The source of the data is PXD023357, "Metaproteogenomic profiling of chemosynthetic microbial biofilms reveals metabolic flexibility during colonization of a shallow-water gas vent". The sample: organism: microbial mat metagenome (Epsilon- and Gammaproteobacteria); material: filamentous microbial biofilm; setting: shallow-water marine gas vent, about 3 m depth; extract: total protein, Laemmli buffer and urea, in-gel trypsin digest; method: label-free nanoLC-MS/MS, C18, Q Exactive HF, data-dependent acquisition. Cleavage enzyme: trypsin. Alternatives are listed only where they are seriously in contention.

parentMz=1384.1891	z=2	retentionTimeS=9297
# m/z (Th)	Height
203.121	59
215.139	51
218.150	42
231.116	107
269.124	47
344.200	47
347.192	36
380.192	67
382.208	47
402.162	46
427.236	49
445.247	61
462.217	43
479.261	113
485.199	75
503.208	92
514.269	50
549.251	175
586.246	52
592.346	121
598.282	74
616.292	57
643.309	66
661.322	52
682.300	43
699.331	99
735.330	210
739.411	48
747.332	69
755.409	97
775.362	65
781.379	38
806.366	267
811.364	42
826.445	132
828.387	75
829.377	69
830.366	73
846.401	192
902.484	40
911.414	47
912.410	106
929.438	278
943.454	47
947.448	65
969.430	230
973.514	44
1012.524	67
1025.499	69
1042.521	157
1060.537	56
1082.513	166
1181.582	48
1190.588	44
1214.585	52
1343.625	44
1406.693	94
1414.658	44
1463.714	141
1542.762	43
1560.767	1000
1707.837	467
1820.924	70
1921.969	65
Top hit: unidentified